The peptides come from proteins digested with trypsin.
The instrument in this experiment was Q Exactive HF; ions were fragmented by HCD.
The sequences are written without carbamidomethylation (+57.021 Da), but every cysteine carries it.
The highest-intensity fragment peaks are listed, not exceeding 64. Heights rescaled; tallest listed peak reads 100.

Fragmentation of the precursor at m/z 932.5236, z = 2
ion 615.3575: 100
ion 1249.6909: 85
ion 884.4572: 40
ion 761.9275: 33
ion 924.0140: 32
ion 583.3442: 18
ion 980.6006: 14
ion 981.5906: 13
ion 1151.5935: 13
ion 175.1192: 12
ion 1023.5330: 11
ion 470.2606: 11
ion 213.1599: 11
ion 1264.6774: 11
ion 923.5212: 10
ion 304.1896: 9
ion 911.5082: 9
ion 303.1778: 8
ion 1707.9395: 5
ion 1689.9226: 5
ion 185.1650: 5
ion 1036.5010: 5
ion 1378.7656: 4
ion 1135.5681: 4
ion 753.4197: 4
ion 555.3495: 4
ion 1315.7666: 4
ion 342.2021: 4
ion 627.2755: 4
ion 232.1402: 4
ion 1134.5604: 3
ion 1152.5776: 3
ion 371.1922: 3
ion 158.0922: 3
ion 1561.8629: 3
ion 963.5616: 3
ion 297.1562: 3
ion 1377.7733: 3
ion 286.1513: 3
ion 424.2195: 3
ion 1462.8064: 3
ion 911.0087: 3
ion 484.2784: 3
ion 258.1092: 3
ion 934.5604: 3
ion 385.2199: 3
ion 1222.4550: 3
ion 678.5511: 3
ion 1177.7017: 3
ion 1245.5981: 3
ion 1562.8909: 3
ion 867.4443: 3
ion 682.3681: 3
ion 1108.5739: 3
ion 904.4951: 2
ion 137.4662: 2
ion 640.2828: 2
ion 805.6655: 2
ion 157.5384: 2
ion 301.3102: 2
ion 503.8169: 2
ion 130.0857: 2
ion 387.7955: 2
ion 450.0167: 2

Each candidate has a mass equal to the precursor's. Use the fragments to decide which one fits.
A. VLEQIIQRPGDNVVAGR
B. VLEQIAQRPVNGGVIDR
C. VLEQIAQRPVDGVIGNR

The answer is A.

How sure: 99%
Assignments: 175.1192 [y1] | 232.1402 [y2] | 303.1778 [y3] | 615.3575 [y6] | 884.4572 [y9] | 761.9275 [y14++] | 213.1599 [b2] | 342.2021 [b3] | 470.2606 [b4] | 583.3442 [b5] | 1249.6909 [b11] | 682.3681 [b12++] | 1462.8064 [b13] | 1561.8629 [b14] | 1689.9226 [b16] | 158.0922 [y1-NH3] | 286.1513 [y3-NH3] | 385.2199 [y4-NH3] | 1023.5330 [y10-NH3] | 1151.5935 [y11-NH3] | 1264.6774 [y12-NH3] | 753.4197 [y14-NH3++] | 963.5616 [b8-NH3] | 185.1650 [a2] | 555.3495 [a5] | 923.5212 [precursor-H2O++] | 924.0140 [precursor-NH3++] | 258.1092 [EQ internal] | 371.1922 [LEQ internal] | 484.2784 [LEQI internal]